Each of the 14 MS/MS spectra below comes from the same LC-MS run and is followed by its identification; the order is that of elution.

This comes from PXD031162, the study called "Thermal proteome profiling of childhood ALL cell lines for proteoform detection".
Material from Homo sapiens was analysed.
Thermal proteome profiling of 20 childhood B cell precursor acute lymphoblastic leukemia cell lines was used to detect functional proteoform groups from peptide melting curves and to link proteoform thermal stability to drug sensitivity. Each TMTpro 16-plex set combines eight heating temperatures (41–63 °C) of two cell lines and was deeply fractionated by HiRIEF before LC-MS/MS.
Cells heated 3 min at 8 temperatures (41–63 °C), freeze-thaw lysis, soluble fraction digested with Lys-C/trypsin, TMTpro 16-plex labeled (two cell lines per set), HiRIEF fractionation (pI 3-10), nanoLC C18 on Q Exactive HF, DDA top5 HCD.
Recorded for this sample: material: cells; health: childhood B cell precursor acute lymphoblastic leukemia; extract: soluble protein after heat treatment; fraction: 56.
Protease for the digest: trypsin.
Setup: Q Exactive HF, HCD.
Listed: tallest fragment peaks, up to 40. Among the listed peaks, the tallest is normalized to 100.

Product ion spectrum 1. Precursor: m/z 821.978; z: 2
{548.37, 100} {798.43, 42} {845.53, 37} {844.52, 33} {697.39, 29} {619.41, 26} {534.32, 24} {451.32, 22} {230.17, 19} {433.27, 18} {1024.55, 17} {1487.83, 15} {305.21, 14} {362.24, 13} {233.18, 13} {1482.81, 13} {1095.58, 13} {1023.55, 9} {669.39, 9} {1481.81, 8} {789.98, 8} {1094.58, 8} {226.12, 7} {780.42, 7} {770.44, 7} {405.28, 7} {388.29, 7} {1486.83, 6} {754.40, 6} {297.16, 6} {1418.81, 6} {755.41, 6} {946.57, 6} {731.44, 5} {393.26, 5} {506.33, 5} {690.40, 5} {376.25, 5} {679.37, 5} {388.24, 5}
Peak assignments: {"y1": 451.32, "y2": 548.37, "y3": 619.41, "y5": 844.52, "b1": 362.24, "b2": 433.27, "b3": 534.32, "b4": 697.39, "b5": 798.43, "b7": 1023.55, "b8": 1094.58, "b4-H2O": 679.37, "b5-H2O": 780.42, "a2": 405.28, "a3": 506.33, "a4": 669.39, "a5": 770.44, "internal PQ": 226.12, "internal PQA": 297.16, "cleaved tag": 305.21, "y5 isotope": 845.53, "b7 isotope": 1024.55, "b8 isotope": 1095.58}
Candidates:
  (+304.21)-GATYTPQAPK(+304.21) picked at isotope +1 (prob. 99%)

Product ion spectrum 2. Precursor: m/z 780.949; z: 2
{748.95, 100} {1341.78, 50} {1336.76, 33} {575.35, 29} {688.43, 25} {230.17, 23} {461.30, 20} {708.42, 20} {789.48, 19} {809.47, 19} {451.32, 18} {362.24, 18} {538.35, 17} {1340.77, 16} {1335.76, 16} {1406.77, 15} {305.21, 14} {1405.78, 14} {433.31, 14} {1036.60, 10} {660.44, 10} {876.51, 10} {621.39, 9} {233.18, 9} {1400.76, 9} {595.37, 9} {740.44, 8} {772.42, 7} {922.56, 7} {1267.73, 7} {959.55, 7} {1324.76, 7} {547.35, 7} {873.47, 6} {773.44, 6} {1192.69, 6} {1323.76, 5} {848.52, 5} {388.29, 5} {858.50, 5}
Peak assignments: {"y1": 451.32, "y2": 538.35, "y4": 772.42, "y5": 873.47, "b1": 362.24, "b2": 461.30, "b3": 575.35, "b4": 688.43, "b5": 789.48, "b6": 876.51, "y3-CH4SO": 621.39, "y4-CH4SO": 708.42, "y5-CH4SO": 809.47, "y6-CH4SO": 922.56, "y7-CH4SO": 1036.60, "b6-H2O": 858.50, "b7-CH4SO": 959.55, "a2": 433.31, "a3": 547.35, "a4": 660.44, "a6": 848.52, "prec-CH4SO^2+": 748.95, "cleaved tag": 305.21}
Candidates:
  (+304.21)-GVNLTSM(+15.99)SK(+304.21) (prob. 99%)

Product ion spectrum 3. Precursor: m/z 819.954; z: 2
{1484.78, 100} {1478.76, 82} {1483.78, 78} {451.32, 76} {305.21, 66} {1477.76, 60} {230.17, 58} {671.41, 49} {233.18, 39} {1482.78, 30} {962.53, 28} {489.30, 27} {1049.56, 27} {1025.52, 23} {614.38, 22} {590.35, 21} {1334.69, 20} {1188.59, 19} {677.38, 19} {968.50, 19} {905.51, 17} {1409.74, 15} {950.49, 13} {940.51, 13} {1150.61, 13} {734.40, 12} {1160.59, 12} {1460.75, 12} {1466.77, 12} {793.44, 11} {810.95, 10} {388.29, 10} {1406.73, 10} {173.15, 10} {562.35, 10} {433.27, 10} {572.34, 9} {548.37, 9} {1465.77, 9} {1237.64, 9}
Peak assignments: {"y1": 451.32, "y2": 614.38, "y3": 671.41, "y5": 905.51, "y6": 962.53, "y7": 1049.56, "y8": 1150.61, "y9": 1237.64, "b2": 489.30, "b3": 590.35, "b4": 677.38, "b5": 734.40, "b7": 968.50, "b8": 1025.52, "b9": 1188.59, "b3-H2O": 572.34, "b7-H2O": 950.49, "a3": 562.35, "a7": 940.51, "a9": 1160.59, "prec-H2O^2+": 810.95, "cleaved tag": 305.21}
Candidates:
  (+304.21)-PSTSGSFGYK(+304.21) (prob. 99%)

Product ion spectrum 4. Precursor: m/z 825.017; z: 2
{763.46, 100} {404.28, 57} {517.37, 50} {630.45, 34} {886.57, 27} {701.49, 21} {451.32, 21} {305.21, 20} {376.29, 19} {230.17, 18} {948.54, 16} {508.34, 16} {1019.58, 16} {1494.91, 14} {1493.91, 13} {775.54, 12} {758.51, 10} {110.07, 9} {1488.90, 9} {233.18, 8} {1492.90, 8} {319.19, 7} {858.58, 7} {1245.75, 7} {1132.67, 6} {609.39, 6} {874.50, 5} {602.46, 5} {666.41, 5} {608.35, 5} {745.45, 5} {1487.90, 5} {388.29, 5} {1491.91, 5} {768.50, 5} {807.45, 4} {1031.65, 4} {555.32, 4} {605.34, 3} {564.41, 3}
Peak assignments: {"y1": 451.32, "y2": 508.34, "y3": 609.39, "y4": 666.41, "y5": 763.46, "y7": 948.54, "y8": 1019.58, "y9": 1132.67, "y10": 1245.75, "b1": 404.28, "b2": 517.37, "b3": 630.45, "b4": 701.49, "b5": 758.51, "b6": 886.57, "y5-H2O": 745.45, "y6-NH3": 874.50, "a1": 376.29, "a3": 602.46, "a6": 858.58, "cleaved tag": 305.21}
Candidates:
  (+304.21)-VLIAGQPGTGK(+304.21) (prob. 99%)

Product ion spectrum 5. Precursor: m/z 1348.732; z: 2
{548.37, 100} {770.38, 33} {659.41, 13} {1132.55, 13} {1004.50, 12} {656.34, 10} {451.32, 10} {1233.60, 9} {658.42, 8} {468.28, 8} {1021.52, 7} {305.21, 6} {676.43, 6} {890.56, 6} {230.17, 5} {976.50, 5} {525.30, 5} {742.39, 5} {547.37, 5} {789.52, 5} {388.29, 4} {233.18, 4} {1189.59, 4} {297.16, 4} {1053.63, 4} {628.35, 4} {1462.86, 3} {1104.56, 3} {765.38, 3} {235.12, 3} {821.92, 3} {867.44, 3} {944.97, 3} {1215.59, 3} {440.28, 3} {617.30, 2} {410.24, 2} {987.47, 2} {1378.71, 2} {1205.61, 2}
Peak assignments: {"y1": 451.32, "y2": 548.37, "y3": 676.43, "y4": 789.52, "y5": 890.56, "y6": 1053.63, "y10": 1462.86, "b1": 468.28, "b2": 525.30, "b3": 656.34, "b4": 770.38, "b5": 867.44, "b6": 1004.50, "b7": 1132.55, "b8": 1233.60, "b11^2+": 765.38, "b12^2+": 821.92, "y3-H2O": 658.42, "y3-NH3": 659.41, "b6-NH3": 987.47, "b8-H2O": 1215.59, "b14-H2O^2+": 944.97, "a1": 440.28, "a3": 628.35, "a4": 742.39, "a6": 976.50, "a7": 1104.56, "a8": 1205.61, "internal PH": 235.12, "internal PAQ": 297.16, "internal PAQL": 410.24, "cleaved tag": 305.21}
Candidates:
  (+304.21)-YGMNPHQTPAQLYTLQPK(+304.21) picked at isotope +1 (prob. 99%)

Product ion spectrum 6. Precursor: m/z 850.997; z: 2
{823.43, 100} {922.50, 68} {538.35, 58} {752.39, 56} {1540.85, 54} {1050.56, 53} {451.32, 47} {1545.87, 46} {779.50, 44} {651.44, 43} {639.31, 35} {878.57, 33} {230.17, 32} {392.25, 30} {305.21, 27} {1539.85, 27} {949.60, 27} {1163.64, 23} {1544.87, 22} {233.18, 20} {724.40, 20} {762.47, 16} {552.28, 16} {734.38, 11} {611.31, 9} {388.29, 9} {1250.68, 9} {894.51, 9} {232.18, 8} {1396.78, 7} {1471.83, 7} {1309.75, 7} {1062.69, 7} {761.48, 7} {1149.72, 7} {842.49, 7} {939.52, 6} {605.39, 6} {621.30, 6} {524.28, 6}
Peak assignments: {"y1": 451.32, "y2": 538.35, "y3": 651.44, "y4": 779.50, "y5": 878.57, "y6": 949.60, "y7": 1062.69, "y8": 1149.72, "y9": 1309.75, "b1": 392.25, "b2": 552.28, "b3": 639.31, "b4": 752.39, "b5": 823.43, "b6": 922.50, "b7": 1050.56, "b8": 1163.64, "b9": 1250.68, "y4-H2O": 761.48, "y4-NH3": 762.47, "b3-H2O": 621.30, "b4-H2O": 734.38, "a2": 524.28, "a3": 611.31, "a4": 724.40, "a6": 894.51, "prec-NH3^2+": 842.49, "cleaved tag": 305.21}
Candidates:
  (+304.21)-SC(+57.02)SLAVQLSK(+304.21) (prob. 99%)

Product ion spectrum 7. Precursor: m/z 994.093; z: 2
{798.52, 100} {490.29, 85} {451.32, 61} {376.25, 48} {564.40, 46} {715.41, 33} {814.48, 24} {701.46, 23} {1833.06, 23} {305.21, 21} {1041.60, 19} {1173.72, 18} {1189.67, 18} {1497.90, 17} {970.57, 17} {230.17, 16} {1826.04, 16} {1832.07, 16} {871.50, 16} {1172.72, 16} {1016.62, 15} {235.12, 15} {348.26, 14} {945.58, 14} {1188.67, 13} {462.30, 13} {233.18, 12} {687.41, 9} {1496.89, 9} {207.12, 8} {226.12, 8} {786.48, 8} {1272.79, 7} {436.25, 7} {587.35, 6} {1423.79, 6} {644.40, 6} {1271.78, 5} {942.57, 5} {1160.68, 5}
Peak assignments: {"y1": 451.32, "y2": 564.40, "y3": 701.46, "y4": 798.52, "y5": 945.58, "y6": 1016.62, "y8": 1172.72, "y9": 1271.78, "y11": 1496.89, "b1": 376.25, "b2": 490.29, "b3": 587.35, "b4": 715.41, "b5": 814.48, "b6": 871.50, "b7": 970.57, "b8": 1041.60, "b9": 1188.67, "a1": 348.26, "a2": 462.30, "a4": 687.41, "a5": 786.48, "a7": 942.57, "a9": 1160.68, "internal PH-CO": 207.12, "internal PQ": 226.12, "internal PH": 235.12, "cleaved tag": 305.21, "y8 isotope": 1173.72, "b9 isotope": 1189.67, "y9 isotope": 1272.79, "y11 isotope": 1497.90}
Candidates:
  (+304.21)-ANPQVGVAFPHIK(+304.21) picked at isotope +1 (prob. 99%)

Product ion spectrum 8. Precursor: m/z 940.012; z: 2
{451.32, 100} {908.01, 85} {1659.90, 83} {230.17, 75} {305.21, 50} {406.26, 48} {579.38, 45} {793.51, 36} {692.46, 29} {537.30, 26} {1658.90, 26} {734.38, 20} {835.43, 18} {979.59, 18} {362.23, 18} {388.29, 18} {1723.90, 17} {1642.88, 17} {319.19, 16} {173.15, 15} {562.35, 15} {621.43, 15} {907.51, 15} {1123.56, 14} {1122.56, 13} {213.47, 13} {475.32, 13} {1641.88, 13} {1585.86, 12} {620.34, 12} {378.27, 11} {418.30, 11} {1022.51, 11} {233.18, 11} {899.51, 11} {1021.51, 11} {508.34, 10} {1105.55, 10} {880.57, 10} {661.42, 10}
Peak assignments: {"y1": 451.32, "y2": 579.38, "y3": 692.46, "y4": 793.51, "y5": 979.59, "b1": 406.26, "b2": 537.30, "y2-NH3": 562.35, "b3-CH4SO": 620.34, "b4-CH4SO": 734.38, "b5-CH4SO": 835.43, "b6-CH4SO": 1021.51, "b7-CH4SO": 1122.56, "a1": 378.27, "prec-CH4SO^2+": 907.51, "cleaved tag": 305.21, "prec-CH4SO^2+ isotope": 908.01, "b6-CH4SO isotope": 1022.51, "b7-CH4SO isotope": 1123.56}
Candidates:
  (+304.21)-TMM(+15.99)NTWTLQK(+304.21) picked at isotope +1 (prob. 98%)

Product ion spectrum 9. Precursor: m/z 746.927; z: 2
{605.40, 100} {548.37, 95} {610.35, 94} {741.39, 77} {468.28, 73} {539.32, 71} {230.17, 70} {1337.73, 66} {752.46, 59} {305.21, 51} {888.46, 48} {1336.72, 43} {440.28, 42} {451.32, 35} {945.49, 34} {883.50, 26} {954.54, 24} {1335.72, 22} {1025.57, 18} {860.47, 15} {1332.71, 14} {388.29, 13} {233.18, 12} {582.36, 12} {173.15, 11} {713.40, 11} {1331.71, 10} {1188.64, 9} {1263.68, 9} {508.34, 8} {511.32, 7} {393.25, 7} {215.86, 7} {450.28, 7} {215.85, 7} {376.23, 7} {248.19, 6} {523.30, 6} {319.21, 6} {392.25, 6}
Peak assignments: {"y1": 451.32, "y2": 548.37, "y3": 605.40, "y4": 752.46, "y5": 883.50, "y6": 954.54, "y7": 1025.57, "b1": 468.28, "b2": 539.32, "b3": 610.35, "b4": 741.39, "b5": 888.46, "b6": 945.49, "a1": 440.28, "a2": 511.32, "a3": 582.36, "a4": 713.40, "a5": 860.47, "cleaved tag": 305.21}
Candidates:
  (+304.21)-YAAMFGPK(+304.21) (prob. 99%)

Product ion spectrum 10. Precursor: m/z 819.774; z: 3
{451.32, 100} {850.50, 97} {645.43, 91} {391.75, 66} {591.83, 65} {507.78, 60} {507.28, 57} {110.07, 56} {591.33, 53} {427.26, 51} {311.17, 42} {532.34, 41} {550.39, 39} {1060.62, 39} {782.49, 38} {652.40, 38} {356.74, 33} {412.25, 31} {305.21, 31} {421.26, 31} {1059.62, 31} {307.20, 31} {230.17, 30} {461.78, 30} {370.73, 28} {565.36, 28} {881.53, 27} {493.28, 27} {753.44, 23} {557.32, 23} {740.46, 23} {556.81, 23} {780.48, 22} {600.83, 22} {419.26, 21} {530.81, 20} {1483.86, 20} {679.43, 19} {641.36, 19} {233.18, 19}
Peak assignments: {"y1": 451.32, "y2": 565.36, "y3": 652.40, "y4": 753.44, "y5": 850.50, "b1": 419.26, "b2": 532.34, "b3": 645.43, "b4": 782.49, "b4^2+": 391.75, "b5^2+": 427.26, "b6^2+": 507.28, "b7^2+": 556.81, "b8-H2O^2+": 591.33, "b9-NH3^2+": 641.36, "immonium H": 110.07, "cleaved tag": 305.21, "b6^2+ isotope": 507.78, "b7^2+ isotope": 557.32, "b8-H2O^2+ isotope": 591.83}
Candidates:
  (+304.21)-NILHAC(+57.02)VSVC(+57.02)FPTSNK(+304.21) picked at isotope +2 (prob. 99%)

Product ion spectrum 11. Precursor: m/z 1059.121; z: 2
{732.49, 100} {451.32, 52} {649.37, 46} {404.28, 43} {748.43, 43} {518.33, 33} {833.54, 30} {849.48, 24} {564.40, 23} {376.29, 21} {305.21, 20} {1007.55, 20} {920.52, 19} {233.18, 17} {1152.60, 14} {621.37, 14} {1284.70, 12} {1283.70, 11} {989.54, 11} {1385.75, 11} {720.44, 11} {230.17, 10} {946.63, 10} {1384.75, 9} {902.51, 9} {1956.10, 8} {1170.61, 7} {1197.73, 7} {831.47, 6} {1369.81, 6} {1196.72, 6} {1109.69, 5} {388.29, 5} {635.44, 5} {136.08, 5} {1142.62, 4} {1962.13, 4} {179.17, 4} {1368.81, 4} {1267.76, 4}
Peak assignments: {"y1": 451.32, "y2": 564.40, "y3": 635.44, "y4": 732.49, "y5": 833.54, "y6": 946.63, "y7": 1109.69, "y8": 1196.72, "y9": 1267.76, "y10": 1368.81, "b1": 404.28, "b2": 518.33, "b3": 649.37, "b4": 748.43, "b5": 849.48, "b6": 920.52, "b7": 1007.55, "b8": 1170.61, "b9": 1283.70, "b10": 1384.75, "b5-H2O": 831.47, "b6-H2O": 902.51, "b7-H2O": 989.54, "b8-H2O": 1152.60, "a1": 376.29, "a3": 621.37, "a4": 720.44, "a8": 1142.62, "immonium Y": 136.08, "cleaved tag": 305.21, "y8 isotope": 1197.73, "b9 isotope": 1284.70, "y10 isotope": 1369.81, "b10 isotope": 1385.75}
Candidates:
  (+304.21)-VNMVTASYITPALK(+304.21) picked at isotope +1 (prob. 99%)

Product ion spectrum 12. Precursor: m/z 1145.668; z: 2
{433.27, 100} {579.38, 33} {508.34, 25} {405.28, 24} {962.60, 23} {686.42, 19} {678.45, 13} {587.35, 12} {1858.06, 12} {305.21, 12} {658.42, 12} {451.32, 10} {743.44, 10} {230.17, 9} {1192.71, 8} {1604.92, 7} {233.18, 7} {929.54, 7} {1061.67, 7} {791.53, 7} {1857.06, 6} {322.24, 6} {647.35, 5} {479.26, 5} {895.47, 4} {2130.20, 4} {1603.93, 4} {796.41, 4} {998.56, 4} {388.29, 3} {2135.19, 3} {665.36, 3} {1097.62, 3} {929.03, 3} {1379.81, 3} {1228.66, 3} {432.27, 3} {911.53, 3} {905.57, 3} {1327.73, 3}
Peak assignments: {"y1": 451.32, "y2": 508.34, "y3": 579.38, "y4": 678.45, "y5": 791.53, "y6": 905.57, "y7": 962.60, "y8": 1061.67, "y9": 1192.71, "y14": 1603.93, "y17": 1857.06, "y17^2+": 929.03, "b1": 433.27, "b3": 587.35, "b4": 686.42, "b5": 743.44, "b7": 911.53, "b8": 998.56, "b9": 1097.62, "b10": 1228.66, "b11": 1327.73, "a1": 405.28, "a4": 658.42, "internal PGVGPA": 479.26, "cleaved tag": 305.21, "y17^2+ isotope": 929.54, "y14 isotope": 1604.92, "y17 isotope": 1858.06}
Candidates:
  (+304.21)-QPGVGPASVMVGNLVAGK(+304.21) picked at isotope +1 (prob. 99%)

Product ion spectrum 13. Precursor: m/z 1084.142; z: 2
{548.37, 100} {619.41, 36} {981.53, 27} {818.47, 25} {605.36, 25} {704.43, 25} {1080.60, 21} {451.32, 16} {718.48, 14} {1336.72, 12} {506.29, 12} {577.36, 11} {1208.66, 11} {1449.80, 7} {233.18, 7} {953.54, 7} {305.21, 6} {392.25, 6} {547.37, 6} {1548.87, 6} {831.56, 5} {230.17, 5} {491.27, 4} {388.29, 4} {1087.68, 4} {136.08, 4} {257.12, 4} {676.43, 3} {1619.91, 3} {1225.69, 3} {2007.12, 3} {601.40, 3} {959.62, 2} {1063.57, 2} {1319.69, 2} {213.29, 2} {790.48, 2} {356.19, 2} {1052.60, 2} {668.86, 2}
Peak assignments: {"y1": 451.32, "y2": 548.37, "y3": 619.41, "y4": 718.48, "y5": 831.56, "y6": 959.62, "y7": 1087.68, "b1": 392.25, "b2": 506.29, "b3": 605.36, "b4": 704.43, "b5": 818.47, "b6": 981.53, "b7": 1080.60, "b8": 1208.66, "b9": 1336.72, "b10": 1449.80, "b11": 1548.87, "b12": 1619.91, "y3-H2O": 601.40, "b7-NH3": 1063.57, "b9-NH3": 1319.69, "a3": 577.36, "a4": 676.43, "a5": 790.48, "a6": 953.54, "a7": 1052.60, "internal QQ": 257.12, "internal VQQ": 356.19, "immonium Y": 136.08, "cleaved tag": 305.21}
Candidates:
  (+304.21)-SNVVNYVQQIVAPK(+304.21) (prob. 99%)

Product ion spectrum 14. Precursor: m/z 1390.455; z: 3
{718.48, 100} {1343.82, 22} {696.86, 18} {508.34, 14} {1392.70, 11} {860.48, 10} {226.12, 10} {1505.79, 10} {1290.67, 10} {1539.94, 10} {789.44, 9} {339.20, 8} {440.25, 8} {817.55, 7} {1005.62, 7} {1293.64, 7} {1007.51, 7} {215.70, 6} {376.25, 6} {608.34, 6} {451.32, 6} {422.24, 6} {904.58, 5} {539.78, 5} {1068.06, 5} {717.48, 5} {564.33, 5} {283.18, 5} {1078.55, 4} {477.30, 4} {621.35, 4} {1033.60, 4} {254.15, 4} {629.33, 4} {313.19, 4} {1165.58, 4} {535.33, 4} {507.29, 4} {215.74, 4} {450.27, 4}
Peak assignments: {"y1": 451.32, "y2": 508.34, "y4": 718.48, "y5": 817.55, "y6": 904.58, "y7": 1005.62, "y10": 1343.82, "y12": 1539.94, "b1": 376.25, "b2": 477.30, "b3": 564.33, "b4": 621.35, "b6": 789.44, "b7": 860.48, "b8": 1007.51, "b9": 1078.55, "b10": 1165.58, "b11": 1293.64, "b12": 1392.70, "b13": 1505.79, "internal PQ": 226.12, "internal PGV": 254.15, "internal AQL": 313.19, "internal PQL": 339.20, "internal PVPQ": 422.24, "internal PQLT": 440.25, "internal PGVPV": 450.27, "internal PVPQL": 535.33}
Candidates:
  (+304.21)-ATSGPAAM(+15.99)ASQVLTQSAQLALGPGVPVPQLTSVPLGK(+304.21) picked at isotope +2 (prob. 98%)